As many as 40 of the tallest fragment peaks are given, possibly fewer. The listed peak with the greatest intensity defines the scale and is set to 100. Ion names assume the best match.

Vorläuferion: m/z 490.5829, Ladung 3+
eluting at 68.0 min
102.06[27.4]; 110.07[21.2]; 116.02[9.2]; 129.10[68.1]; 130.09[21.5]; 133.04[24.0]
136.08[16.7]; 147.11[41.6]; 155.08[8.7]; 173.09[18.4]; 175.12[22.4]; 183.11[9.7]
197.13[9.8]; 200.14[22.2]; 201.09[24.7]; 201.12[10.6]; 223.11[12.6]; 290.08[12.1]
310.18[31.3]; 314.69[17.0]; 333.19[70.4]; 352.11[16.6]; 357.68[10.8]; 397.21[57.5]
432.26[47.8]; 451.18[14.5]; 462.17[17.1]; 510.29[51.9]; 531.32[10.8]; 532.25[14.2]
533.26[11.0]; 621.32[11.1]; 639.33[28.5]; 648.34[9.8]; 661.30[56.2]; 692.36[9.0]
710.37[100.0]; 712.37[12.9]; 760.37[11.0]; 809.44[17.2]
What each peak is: y1 147.11, y2 310.18, y3 397.21, y4 510.29, y5 639.33, y6 710.37, y7 809.44, b2 200.14, b6 661.30, b7 760.37, y1-H2O 129.10, y1-NH3 130.09, y5-H2O 621.32, y6-H2O 692.36, b2-NH3 183.11, internal AE-CO 173.09, internal AE 201.09, internal IS 201.12, internal SAC[Carbamidomethyl]E[Methyl] 462.17, immonium E 102.06, immonium C(cam) 133.04, immonium Y 136.08
Sequence: AKSAC[Carbamidomethyl]E[Methyl]VAEISYK
Confidence: fair
Could also be: AK[Methyl]SAC[Carbamidomethyl]EVAEISYK (speculative)
The fragments leave the site open.

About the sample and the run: Digestion of the proteins employed trypsin. The mass spectrometer used was Q Exactive, with HCD as the fragmentation method.